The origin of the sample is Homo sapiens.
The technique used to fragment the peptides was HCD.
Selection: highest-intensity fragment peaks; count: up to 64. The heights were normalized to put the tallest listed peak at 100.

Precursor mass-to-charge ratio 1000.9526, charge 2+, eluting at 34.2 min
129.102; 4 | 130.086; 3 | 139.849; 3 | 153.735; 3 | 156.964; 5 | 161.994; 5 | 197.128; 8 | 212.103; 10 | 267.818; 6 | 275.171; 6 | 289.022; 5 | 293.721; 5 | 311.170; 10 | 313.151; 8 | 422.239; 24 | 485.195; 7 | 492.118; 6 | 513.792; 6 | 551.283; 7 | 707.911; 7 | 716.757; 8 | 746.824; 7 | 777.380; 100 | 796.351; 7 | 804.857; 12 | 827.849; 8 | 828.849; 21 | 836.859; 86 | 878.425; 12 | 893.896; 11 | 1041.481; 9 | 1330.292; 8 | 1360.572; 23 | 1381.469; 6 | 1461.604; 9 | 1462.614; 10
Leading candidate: LTNPNTGDM(ox)YTPEEFQK, probability 90%
Error: +3.7 ppm
Cleavages seen: 10 of 16
Order taken from the database: L1-T2, P4-N5, G7-M9, P12-E13, Q16-K17
Identified fragments: 777.38 is y6 | 836.86 is y14^2 | 422.24 is y3 | 1360.57 is y11 | 878.43 is y7 | 804.86 is y14-CH4SO^2 | 893.90 is y15^2 | 1462.61 is y12+i | 311.17 is b3-H2O | 212.10 is NP internal | 1461.60 is y12 | 1041.48 is y8 | 827.85 is y14-H2O^2 | 197.13 is b2-H2O | 313.15 is TNP internal | 485.20 is PNTGD internal | 551.28 is y4 | 796.35 is b8-NH3 | 275.17 is y2 | 129.10 is y1-H2O | 130.09 is y1-NH3